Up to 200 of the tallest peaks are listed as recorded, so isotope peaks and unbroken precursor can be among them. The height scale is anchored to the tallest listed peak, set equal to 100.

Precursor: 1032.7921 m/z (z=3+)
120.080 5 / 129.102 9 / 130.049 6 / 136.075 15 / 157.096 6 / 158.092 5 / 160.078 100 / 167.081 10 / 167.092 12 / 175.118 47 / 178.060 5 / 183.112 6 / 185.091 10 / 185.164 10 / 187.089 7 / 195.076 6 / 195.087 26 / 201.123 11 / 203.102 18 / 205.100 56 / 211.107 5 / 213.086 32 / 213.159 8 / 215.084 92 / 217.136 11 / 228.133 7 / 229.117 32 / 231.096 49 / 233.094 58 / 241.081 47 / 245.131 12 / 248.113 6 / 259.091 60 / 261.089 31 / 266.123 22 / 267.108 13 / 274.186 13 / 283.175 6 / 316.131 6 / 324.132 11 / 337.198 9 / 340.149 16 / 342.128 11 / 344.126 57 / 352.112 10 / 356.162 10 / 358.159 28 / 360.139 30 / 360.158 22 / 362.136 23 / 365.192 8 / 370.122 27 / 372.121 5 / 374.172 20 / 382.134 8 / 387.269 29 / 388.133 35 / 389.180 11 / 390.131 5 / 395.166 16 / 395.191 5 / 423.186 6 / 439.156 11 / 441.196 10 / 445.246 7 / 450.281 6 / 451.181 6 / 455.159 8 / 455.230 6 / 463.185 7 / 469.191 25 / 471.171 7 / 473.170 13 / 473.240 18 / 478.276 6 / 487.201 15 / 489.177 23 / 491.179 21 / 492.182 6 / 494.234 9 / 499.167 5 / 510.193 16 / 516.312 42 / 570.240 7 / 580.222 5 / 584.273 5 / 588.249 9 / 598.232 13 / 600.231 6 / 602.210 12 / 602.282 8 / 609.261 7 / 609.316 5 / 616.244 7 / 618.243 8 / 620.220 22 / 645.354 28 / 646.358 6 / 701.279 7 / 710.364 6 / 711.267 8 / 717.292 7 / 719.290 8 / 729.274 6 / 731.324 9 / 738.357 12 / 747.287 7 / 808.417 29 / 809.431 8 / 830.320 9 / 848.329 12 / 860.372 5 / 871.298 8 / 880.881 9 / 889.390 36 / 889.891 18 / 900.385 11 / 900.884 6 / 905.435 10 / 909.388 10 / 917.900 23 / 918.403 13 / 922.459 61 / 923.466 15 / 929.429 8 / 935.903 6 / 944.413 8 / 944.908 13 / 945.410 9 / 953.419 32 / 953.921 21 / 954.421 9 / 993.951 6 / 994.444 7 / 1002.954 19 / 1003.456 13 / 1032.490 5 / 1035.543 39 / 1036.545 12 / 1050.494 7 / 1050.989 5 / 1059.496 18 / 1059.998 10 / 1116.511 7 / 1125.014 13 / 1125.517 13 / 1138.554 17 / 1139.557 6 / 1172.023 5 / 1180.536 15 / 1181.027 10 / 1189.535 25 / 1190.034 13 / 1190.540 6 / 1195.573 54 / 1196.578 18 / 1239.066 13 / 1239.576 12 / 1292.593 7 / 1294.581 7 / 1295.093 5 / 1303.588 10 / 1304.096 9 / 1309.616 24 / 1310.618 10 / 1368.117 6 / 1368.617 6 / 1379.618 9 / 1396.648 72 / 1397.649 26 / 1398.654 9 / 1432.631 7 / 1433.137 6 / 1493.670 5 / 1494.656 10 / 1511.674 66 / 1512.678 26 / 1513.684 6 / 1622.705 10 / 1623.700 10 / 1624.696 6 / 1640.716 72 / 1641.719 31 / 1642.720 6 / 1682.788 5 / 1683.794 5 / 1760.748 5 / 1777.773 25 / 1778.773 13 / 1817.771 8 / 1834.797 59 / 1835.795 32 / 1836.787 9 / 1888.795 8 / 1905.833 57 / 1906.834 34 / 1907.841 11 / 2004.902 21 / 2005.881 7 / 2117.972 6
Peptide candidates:
#1 MTEEEVEMLVAGHEDSNGCINYEELVR (0.99)
Modified residues: none
Chemical formula: C128H202N34O49S3
Error: +0.7 ppm
Matched intensity: 82%
Cleavages seen: 25 of 26
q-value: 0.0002
Measured neutral mass: 3095.354 Da
What each peak is: y1 175.118; y2 274.186; y3 387.269; y4 516.312; y5 645.354; y6 808.417; y7 922.459; y8 1035.543; y9 1138.554; y10 1195.573; y11 1309.616; y12 1396.648; y13 1511.674; y14 1640.716; y15 1777.773; y15++ 889.390; y16 1834.797; y16++ 917.900; y17 1905.833; y17++ 953.419; y18 2004.902; y18++ 1002.954; y19 2117.972; y19++ 1059.496; y20++ 1125.014; y21++ 1189.535; y22++ 1239.066; y23++ 1303.588; y24++ 1368.117; y25++ 1432.631; b2 233.094; b3 362.136; b4 491.179; b5 620.220; b6 719.290; b7 848.329; y1-NH3 158.092; y7-NH3 905.435; y11-NH3 1292.593; y12-NH3 1379.618; y13-H2O 1493.670; y13-NH3 1494.656; y14-H2O 1622.705; y15-NH3 1760.748; y15-NH3++ 880.881; y16-NH3 1817.771; y16-NH3++ 909.388; y17-NH3 1888.795; y17-H2O++ 944.413; y17-NH3++ 944.908; y18-H2O++ 993.951; y19-H2O++ 1050.494; y20-NH3++ 1116.511; y21-H2O++ 1180.536; y23-H2O++ 1294.581; b2-H2O 215.084; b3-H2O 344.126; b4-H2O 473.170; b5-H2O 602.210; b6-H2O 701.279; b7-H2O 830.320; a2 205.100; a4 463.185; int(GH-CO) 167.092; int(LV-CO) 185.164; int(GH) 195.087; int(EV-CO) 201.123; int(TE-CO) 203.102; int(EV-H2O) 211.107; int(TE-H2O) 213.086; int(LV) 213.159; int(ML-CO) 217.136; int(IN) 228.133; int(EV) 229.117; int(TE) 231.096; int(EE-H2O) 241.081; int(ML) 245.131; int(EE) 259.091; int(EM) 261.089; int(AGH) 266.123; int(HE) 267.108; int(GHE) 324.132; int(EEV-H2O) 340.149; int(TEE-H2O) 342.128; int(EML-H2O) 356.162; int(EEV) 358.159; int(TEE) 360.139; int(VEM) 360.158; int(VAGH) 365.192; int(EEE-H2O) 370.122; int(EML) 374.172; int(HED) 382.134; int(EEE) 388.133; int(AGHE) 395.166; int(GHED) 439.156; int(VEML) 473.240; int(EEEV) 487.201; immonium Y 136.075; b4 M+1 492.182; y5 M+1 646.358; y15++ M+1 889.891; y16++ M+1 918.403; y7 M+1 923.466; y17-NH3++ M+1 945.410; y17++ M+1 953.921; y17++ M+2 954.421; y18-H2O++ M+1 994.444; y18++ M+1 1003.456; y8 M+1 1036.545; y19-H2O++ M+1 1050.989; y19++ M+1 1059.998; y20++ M+1 1125.517; y9 M+1 1139.557; y21++ M+1 1190.034; y21++ M+2 1190.540; y10 M+1 1196.578; y22++ M+1 1239.576; y23-H2O++ M+1 1295.093; y23++ M+1 1304.096; y11 M+1 1310.618; y24++ M+1 1368.617; y12 M+1 1397.649; y12 M+2 1398.654; y25++ M+1 1433.137; y13 M+1 1512.678; y13 M+2 1513.684; y14-H2O M+1 1623.700; y14-H2O M+2 1624.696; y14 M+1 1641.719; y14 M+2 1642.720; y15 M+1 1778.773; y16 M+1 1835.795; y16 M+2 1836.787; y17 M+1 1906.834; y17 M+2 1907.841

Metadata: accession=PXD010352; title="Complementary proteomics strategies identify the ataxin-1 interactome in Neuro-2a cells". Sample: Mus musculus. Conditions of this sample: strain: Neuro-2a; material: cell lysate pulldown; genotype: GFP-ataxin-1[85Q] expression; treatment: arsenite; dose: 300 uM; time: 1 h arsenite after 24 h transfection; extract: GFP-trap pulldown. Peptides were generated by digestion with trypsin. The mass spectrometer was Q Exactive.